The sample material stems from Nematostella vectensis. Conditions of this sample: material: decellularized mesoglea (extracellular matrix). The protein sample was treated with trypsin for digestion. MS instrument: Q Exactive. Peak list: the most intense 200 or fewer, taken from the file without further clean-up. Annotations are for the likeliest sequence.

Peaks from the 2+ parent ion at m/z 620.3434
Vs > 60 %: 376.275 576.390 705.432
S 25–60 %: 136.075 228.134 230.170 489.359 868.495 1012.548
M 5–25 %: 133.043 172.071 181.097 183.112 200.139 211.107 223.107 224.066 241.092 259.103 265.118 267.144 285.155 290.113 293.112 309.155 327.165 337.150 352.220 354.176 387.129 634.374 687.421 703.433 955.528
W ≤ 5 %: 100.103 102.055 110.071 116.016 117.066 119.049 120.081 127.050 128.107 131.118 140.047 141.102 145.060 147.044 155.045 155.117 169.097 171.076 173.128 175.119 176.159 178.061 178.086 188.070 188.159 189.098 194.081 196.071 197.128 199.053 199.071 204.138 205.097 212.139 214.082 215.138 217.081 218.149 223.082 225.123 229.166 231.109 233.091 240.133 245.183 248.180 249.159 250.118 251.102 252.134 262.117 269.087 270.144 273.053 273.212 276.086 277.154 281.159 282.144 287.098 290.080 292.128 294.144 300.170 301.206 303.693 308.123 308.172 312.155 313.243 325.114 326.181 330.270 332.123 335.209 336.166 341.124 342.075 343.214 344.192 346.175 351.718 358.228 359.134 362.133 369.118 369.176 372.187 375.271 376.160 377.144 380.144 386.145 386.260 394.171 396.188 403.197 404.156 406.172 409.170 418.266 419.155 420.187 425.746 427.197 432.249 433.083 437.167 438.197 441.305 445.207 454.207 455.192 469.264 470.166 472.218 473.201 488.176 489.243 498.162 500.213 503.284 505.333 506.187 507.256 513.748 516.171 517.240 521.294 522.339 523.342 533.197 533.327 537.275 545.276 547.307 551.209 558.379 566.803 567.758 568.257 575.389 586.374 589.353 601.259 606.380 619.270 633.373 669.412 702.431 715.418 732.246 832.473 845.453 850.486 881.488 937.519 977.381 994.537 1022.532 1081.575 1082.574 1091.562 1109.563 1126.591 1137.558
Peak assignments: immonium E (102.055), int GS-CO (117.066), int GS-H2O (127.050), immonium Y (136.075), int GS (145.060), int NG (172.071), int ES-H2O (199.071), a2 (200.139), b2-NH3 (211.107), int ES (217.081), int SY-CO (223.107), b2 (228.134), cleaved tag (230.170), int SY-H2O (233.091), int NGS-H2O (241.092), int SY (251.102), int NGS (259.103), int YE-CO (265.118), b3-H2O (267.144), b3 (285.155), int GSY-H2O (290.113), int YE (293.112), int GSY (308.123), a4 (344.192), b4-H2O (354.176), int SYE-H2O (362.133), b4 (372.187), y1 (376.275), int SYE (380.144), y5-H2O++ (425.746), int GSYE (437.167), y6-H2O++ (469.264), y2 (489.359), b5-H2O (517.240), y3-H2O (558.379), y3 (576.390), y4-H2O (687.421), y4 (705.432), y5-H2O (850.486), y5 (868.495), y6-H2O (937.519), y6 (955.528), y7-H2O (994.537), y7 (1012.548), y8-NH3 (1109.563), y8 (1126.591)
Assignment: LNGSYESLK[TMT6plex]
Posterior probability: 0.99
Formula: C52[13C]4H91N12[15N]O18
Precursor error: +1.0 ppm
Bonds covered: 8 of 8
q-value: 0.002
Species: Nematostella vectensis
Neutral mass: 1238.672 Da